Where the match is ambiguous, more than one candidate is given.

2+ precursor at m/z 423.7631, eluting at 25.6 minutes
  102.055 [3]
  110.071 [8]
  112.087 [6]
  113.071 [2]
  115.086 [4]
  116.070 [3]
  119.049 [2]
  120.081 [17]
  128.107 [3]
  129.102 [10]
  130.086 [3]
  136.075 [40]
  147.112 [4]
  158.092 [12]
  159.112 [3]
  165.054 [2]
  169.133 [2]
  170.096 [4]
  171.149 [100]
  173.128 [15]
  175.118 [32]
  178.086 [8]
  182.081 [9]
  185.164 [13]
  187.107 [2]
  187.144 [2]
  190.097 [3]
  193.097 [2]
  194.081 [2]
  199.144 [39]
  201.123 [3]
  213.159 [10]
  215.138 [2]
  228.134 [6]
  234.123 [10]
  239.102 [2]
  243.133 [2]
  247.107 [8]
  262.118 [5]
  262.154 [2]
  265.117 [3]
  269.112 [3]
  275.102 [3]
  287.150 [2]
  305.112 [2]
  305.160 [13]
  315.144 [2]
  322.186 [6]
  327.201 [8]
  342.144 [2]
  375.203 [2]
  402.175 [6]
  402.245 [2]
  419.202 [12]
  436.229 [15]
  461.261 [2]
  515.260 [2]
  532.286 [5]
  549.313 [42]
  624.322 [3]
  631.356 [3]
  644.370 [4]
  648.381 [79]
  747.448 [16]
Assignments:
- 175.118: y1 +R
- 322.186: y2 +F
- 436.229: y3 +N
- 549.313: y4 +L
- 648.381: y5 +V
- 747.448: y6 +V
- 199.144: b2 +VV
- 158.092: y1-NH3
- 305.160: y2-NH3
- 419.202: y3-NH3
- 532.286: y4-NH3
- 631.356: y5-NH3
- 171.149: a2
- 185.164: int. VL-CO
- 213.159: int. VL
- 228.134: int. LN
- 234.123: int. NF-CO
- 262.118: int. NF
- 327.201: int. VLN
- 375.203: int. LNF
- 112.087: imm. R-NH3
- 120.081: imm. F
Best candidate: VVVLNFR
P(correct): 0.99
Modified residues: none | Calculated mass: 845.5123 Da | Error: -0.8 ppm | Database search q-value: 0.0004 | Source protein: Procollagen C-endopeptidase enhancer 2 (PCOLCE2, A0A9L0S491) | Position in protein: 69-75 | Protein's organism: Equus caballus | Order not shown by the fragments: none

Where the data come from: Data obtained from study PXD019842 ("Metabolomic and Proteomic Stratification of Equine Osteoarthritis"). Species of origin: Equus caballus. The protease used was trypsin. Acquired on Q Exactive.